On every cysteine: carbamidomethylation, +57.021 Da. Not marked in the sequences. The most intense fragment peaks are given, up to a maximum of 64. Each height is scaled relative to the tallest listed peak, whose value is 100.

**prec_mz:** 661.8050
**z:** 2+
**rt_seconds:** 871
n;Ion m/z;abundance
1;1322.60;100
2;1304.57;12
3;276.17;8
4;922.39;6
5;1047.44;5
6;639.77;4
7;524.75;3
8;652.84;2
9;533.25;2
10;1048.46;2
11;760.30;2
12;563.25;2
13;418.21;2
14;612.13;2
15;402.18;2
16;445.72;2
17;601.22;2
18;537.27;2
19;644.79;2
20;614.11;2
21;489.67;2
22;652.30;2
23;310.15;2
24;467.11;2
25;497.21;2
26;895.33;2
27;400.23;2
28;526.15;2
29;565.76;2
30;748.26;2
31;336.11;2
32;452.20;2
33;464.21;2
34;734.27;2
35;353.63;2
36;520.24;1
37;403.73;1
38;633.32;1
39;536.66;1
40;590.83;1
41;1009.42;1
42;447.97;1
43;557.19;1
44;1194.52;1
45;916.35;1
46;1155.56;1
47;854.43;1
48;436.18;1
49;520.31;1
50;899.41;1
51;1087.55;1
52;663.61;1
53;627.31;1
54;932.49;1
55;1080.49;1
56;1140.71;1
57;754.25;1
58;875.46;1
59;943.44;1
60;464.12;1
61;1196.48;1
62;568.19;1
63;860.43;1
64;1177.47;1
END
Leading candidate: KGGASCEIEN[+0.9840]TR (prob. 80%)
Neutral mass: 1321.595 Da
Annotated peaks:
276.17  y(2)
520.24  y(4)
633.32  y(5)
922.39  y(7)
1009.42  y(8)
1194.52  y(11)
1047.44  b(10)
1177.47  y(11)-NH3
1322.60  parent

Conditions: The sample was taken from Caulobacter vibrioides NA1000. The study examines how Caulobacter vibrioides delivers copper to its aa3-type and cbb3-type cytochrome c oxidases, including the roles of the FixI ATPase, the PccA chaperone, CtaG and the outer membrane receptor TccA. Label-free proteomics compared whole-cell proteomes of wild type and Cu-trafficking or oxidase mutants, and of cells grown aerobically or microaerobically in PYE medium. Sample details: strain: NA1000; material: whole cells. Proteolytic enzyme: trypsin. Instrument used: timsTOF Pro.